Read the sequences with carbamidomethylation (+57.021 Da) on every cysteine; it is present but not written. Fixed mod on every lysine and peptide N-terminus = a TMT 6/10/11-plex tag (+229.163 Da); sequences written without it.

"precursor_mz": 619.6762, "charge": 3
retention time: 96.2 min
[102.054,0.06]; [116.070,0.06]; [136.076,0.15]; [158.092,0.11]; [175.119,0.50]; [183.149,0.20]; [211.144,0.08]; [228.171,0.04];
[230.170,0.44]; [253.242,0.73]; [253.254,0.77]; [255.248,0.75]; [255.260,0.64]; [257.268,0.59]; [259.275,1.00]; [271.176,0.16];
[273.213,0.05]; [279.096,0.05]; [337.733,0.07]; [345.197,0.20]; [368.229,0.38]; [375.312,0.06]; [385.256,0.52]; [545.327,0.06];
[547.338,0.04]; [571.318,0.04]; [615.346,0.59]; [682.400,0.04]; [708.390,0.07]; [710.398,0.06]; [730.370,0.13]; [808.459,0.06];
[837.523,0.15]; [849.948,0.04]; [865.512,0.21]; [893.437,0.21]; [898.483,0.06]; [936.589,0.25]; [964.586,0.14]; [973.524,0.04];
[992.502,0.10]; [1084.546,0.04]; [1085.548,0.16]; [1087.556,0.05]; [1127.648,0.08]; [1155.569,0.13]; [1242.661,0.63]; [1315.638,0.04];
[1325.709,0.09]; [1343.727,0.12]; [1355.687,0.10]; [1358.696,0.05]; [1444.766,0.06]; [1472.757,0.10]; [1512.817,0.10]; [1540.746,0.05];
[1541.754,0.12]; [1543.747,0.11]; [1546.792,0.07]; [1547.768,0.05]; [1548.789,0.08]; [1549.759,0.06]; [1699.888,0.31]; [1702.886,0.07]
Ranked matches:
- DKYVYN[+0.9840]TEPLR (99%)
Molecular formula: C79[13C]8H135N17[15N]2O25
Precursor mass error: -1.0 ppm
Share of listed intensity explained: 44%
Bond coverage: 9 of 10
Taxon: Mytilus galloprovincialis
Precursor neutral mass: 1856.007 Da
Fragment assignments: 102.054 (Imm-E), 136.076 (Imm-Y), 158.092 (y1-NH3), 175.119 (y1), 230.170 (tag ion), 271.176 (y2-NH3), 345.197 (b1), 368.229 (y3-NH3), 385.256 (y3), 615.346 (y5), 730.370 (y6), 837.523 (a3), 865.512 (b3), 893.437 (y7), 936.589 (a4), 964.586 (b4), 992.502 (y8), 1127.648 (b5), 1155.569 (y9), 1242.661 (b6), 1325.709 (b7-H2O), 1343.727 (b7), 1444.766 (a8), 1472.757 (b8), 1512.817 (y10)

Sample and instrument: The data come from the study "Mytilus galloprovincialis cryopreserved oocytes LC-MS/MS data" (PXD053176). The biological material was derived from Mytilus galloprovincialis. Peptides were generated by digestion with trypsin. Run on LTQ Orbitrap Elite.